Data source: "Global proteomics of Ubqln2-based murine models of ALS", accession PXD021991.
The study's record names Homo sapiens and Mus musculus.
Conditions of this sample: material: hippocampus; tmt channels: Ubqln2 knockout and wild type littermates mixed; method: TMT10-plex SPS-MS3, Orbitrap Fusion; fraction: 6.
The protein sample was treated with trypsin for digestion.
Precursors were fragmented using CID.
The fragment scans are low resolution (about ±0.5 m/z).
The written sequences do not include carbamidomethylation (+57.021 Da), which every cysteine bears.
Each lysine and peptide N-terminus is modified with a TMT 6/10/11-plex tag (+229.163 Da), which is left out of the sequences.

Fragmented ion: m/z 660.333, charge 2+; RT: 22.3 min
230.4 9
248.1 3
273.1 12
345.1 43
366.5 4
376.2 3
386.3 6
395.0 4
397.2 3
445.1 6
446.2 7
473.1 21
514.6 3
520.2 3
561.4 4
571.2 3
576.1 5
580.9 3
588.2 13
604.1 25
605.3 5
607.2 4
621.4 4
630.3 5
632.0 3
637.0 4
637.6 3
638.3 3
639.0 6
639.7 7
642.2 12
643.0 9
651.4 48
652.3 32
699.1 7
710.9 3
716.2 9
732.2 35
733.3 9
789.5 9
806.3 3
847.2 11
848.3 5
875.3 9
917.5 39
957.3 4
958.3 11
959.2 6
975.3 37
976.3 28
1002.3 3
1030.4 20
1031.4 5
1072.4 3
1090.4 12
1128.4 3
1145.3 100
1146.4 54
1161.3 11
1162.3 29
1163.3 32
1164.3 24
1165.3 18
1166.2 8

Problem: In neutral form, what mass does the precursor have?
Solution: The value is 1318.651 Da, the product of (m/z − 1.00728) and 2.

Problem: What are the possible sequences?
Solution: DQMQGQLDR - 0.99

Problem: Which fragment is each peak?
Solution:
m/z 273.1: y2-NH3+
m/z 345.1: b1+
m/z 445.1: a2+
m/z 473.1: b2+
m/z 571.2: y5-NH3+
m/z 576.1: a3+
m/z 588.2: y5+
m/z 604.1: b3+
m/z 605.3: b3+ M+1
m/z 651.4: parent-H2O++
m/z 716.2: y6+
m/z 732.2: b4+
m/z 733.3: b4+ M+1
m/z 847.2: y7+
m/z 848.3: y7+ M+1
m/z 957.3: y8-H2O+
m/z 958.3: y8-NH3+
m/z 959.2: y8-NH3+ M+1
m/z 975.3: y8+
m/z 976.3: y8+ M+1
m/z 1030.4: b7+
m/z 1031.4: b7+ M+1
m/z 1128.4: b8-NH3+
m/z 1145.3: b8+
m/z 1146.4: b8+ M+1

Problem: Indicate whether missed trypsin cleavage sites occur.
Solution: Count: 0.

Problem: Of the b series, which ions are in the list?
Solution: b1, b2, b3, b4, b7 and b8.

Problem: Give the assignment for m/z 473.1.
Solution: The ion b2+ gives the peak at m/z 473.1; it corresponds to the first 2 residues (DQ), charge 1+.